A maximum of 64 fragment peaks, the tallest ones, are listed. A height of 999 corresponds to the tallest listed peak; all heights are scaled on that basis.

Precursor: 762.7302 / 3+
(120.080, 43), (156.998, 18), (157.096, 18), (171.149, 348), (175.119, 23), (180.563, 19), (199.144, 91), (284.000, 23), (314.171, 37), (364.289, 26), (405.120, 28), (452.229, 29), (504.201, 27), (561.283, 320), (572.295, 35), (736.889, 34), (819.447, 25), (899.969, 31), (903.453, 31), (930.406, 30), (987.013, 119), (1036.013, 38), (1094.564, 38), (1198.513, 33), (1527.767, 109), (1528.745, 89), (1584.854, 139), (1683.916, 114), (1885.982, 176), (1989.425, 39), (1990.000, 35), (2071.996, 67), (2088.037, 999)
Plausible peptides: {"VVDSSDVLLQVLDARDPMGTR": "90%"}
Monoisotopic mass: 2285.1685 Da | Matched intensity: 77% | Bonds covered: 9 of 20 | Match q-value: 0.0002 | Source protein: Nucleolar GTP-binding protein 2 (LOC113501444, A0A7E5WCK4) | Taxon: Trichoplusia ni | Residues the ladder does not order: L8-D13, A14-D16, P17-T20
Peak annotations: 171.149: a2, 175.119: y1, 199.144: b2, 314.171: b3, 452.229: y8^2+, 561.283: y5, 899.969: y16^2+, 903.453: y8, 987.013: y18^2+, 1036.013: y19-NH3^2+, 1584.854: y14, 1683.916: y15, 1885.982: y17, 2088.037: y19

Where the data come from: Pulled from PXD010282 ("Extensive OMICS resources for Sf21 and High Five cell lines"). Species listed for the study: Spodoptera frugiperda and Trichoplusia ni. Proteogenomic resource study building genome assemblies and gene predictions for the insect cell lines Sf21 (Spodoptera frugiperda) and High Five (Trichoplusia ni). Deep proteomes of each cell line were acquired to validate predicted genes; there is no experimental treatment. Sample details: strain: High Five; material: cells; extract: tryptic peptides, high pH reversed-phase prefractionated; method: MaxQuant Andromeda peak list, HCD FTMS. Protease for the digest: trypsin. Where isotope peaks gave a fragment's charge, it was converted to its singly charged m/z.